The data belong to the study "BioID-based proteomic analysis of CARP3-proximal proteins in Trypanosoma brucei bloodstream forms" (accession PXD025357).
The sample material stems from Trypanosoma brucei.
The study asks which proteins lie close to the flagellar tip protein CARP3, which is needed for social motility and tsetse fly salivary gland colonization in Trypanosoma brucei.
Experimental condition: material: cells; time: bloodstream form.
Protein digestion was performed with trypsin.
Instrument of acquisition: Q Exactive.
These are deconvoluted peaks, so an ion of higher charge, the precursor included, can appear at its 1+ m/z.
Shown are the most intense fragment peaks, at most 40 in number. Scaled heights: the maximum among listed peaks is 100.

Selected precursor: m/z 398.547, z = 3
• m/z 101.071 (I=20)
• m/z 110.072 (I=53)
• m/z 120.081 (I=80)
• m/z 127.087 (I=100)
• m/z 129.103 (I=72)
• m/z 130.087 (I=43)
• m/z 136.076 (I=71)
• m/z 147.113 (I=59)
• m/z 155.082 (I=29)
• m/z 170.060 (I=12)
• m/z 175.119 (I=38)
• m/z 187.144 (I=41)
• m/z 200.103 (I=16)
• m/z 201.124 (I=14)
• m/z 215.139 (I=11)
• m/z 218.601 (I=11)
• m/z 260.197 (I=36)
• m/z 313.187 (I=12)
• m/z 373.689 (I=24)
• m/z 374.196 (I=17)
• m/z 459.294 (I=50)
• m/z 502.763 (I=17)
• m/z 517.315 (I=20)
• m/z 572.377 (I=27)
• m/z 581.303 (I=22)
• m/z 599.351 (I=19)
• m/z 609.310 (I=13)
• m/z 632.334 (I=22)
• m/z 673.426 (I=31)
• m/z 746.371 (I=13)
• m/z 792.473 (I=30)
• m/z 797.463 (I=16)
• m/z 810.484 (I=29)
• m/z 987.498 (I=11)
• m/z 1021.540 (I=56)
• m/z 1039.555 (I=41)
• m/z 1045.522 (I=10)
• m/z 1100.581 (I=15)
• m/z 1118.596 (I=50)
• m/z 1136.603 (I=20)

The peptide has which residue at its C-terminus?
Residue: lysine (K).

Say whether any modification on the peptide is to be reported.
None.

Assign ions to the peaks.
y1 147.113
y2 260.197
y4 459.294
y5 572.377
y6 673.426
y7 810.484
y9 1039.555
y10 1136.603
b2 155.082
y1-18 129.103
y1-17 130.087
y7-18 792.473
y9-18 1021.540
y10-18 1118.596
a2 127.087
int. TI-28 187.144
int. AQ 200.103
int. TI 215.139
int. IAQ 313.187
imm(Q) 101.071
imm(H) 110.072

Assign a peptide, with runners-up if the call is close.
GPNDHTIAQLK
P(correct): 0.99

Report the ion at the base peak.
m/z 127.087 corresponds to a2, i.e. the first 2 residues (GP), charge 1+, minus CO.